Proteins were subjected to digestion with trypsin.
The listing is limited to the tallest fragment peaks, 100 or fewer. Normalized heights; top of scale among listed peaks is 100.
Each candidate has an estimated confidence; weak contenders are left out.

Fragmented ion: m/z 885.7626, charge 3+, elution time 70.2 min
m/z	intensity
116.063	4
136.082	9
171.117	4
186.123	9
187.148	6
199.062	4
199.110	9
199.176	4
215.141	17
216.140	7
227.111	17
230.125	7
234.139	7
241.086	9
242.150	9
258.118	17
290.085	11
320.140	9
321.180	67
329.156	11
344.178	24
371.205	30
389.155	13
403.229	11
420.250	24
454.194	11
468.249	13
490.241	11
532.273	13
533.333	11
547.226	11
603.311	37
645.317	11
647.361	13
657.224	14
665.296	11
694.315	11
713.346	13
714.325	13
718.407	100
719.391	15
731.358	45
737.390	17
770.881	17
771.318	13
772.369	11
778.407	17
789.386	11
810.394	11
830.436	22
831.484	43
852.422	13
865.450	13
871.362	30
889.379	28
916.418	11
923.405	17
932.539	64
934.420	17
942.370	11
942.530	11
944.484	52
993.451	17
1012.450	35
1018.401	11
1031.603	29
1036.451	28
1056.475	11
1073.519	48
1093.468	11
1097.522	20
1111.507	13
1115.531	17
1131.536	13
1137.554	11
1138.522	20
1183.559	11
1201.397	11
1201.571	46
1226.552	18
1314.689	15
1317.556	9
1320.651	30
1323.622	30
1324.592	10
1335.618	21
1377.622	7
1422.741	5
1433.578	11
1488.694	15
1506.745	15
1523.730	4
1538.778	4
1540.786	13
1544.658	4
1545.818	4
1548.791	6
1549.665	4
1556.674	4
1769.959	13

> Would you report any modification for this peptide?
No, none to report.

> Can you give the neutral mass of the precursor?
2654.266 Da, which is the difference m/z − 1.00728 multiplied by 3.

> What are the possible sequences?
WALLYMSSYPEIQENVQAEIDR
Reliability: 0.99
Alternatives: n/a

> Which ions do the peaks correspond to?
a(2) 230.13
b(3) 371.21
y(3) 403.23
internal PEIQ 468.25
y(4) 532.27
y(5) 603.31
b(5) 647.36
y(6)-H2O 713.35
y(6) 731.36
y(13)^2 770.88
b(6) 778.41
y(7) 830.44
y(14)^2 852.42
y(8) 944.48
y(9)-NH3 1056.48
y(9) 1073.52
b(9)-H2O 1097.52
b(9) 1115.53
y(10)-H2O 1183.56
y(10) 1201.57
y(11) 1314.69
b(11)-H2O 1323.62
y(13)-NH3 1523.73
y(13) 1540.79

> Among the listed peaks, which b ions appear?
b3, b5, b6 and b9.

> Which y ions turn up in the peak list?
y3, y4, y5, y6, y7, y8, y9, y10, y11, y13 and y14.